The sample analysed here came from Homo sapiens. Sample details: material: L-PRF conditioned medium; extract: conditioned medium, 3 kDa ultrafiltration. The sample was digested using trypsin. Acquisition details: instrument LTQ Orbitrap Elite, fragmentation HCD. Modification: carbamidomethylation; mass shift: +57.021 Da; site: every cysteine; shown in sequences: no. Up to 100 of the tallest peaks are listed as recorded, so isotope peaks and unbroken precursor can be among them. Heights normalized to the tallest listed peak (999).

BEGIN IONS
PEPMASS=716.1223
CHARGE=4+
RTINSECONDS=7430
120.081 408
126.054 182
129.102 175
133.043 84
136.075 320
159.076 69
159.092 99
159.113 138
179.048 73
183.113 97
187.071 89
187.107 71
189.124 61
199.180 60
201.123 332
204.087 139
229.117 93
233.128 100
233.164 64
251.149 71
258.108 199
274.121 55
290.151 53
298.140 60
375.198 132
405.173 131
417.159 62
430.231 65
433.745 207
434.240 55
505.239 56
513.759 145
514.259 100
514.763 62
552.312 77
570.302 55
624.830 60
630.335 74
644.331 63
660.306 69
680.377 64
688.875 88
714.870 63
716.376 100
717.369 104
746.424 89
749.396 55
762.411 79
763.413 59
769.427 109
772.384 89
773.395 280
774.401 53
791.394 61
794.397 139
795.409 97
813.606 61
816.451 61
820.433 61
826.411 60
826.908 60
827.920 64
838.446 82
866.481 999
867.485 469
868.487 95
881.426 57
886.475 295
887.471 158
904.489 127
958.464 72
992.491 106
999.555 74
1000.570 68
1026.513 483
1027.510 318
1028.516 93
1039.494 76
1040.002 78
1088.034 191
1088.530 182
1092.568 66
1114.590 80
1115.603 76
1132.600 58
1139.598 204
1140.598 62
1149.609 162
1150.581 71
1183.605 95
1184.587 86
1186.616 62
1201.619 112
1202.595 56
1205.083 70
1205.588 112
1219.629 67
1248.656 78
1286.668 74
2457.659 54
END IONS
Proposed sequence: EVGTPHGIILDSVDAAFICPGSSRLHI
Estimated confidence: 0.99
Other candidates: none
Elemental formula: C126H201N35O39S; Cleavages seen: 12 of 26; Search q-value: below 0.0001; Protein match: Hemopexin (HPX, P02790); Position in protein: 348-374; Residues the ladder does not order: E1-V2, G3-G7, L10-D11, D14-A16, G21-I27
Annotated peaks:
| m/z | ion |
|---|---|
| 120.081 | imm F |
| 133.043 | imm C(cam) |
| 159.076 | internal GT |
| 159.113 | internal SV-CO |
| 187.071 | internal DA |
| 187.107 | internal SV |
| 201.123 | a2+ |
| 229.117 | b2+ |
| 251.149 | y2-H2O+ |
| 258.108 | internal DAA |
| 274.121 | internal IC |
| 290.151 | internal AAF |
| 405.173 | internal DAAF |
| 417.159 | internal DSVD |
| 433.745 | y8++ |
| 505.239 | y9-NH3++ |
| 513.759 | y9++ |
| 514.259 | y9++ isotope |
| 514.763 | y9++ 2nd isotope |
| 570.302 | y10++ |
| 660.306 | b7-H2O+ |
| 763.413 | a8+ |
| 769.427 | y7+ |
| 772.384 | y14++ |
| 773.395 | b8-H2O+ |
| 774.401 | b8-H2O+ isotope |
| 791.394 | b8+ |
| 866.481 | y8+ |
| 867.485 | y8+ isotope |
| 868.487 | y8+ 2nd isotope |
| 886.475 | b9-H2O+ |
| 887.471 | b9-H2O+ isotope |
| 904.489 | b9+ |
| 999.555 | b10-H2O+ |
| 1026.513 | y9+ |
| 1027.510 | y9+ isotope |
| 1028.516 | y9+ 2nd isotope |
| 1092.568 | y20++ |
| 1114.590 | b11-H2O+ |
| 1132.600 | b11+ |
| 1139.598 | y10+ |
| 1140.598 | y10+ isotope |
| 1201.619 | b12-H2O+ |
| 1219.629 | b12+ |
| 1286.668 | y11+ |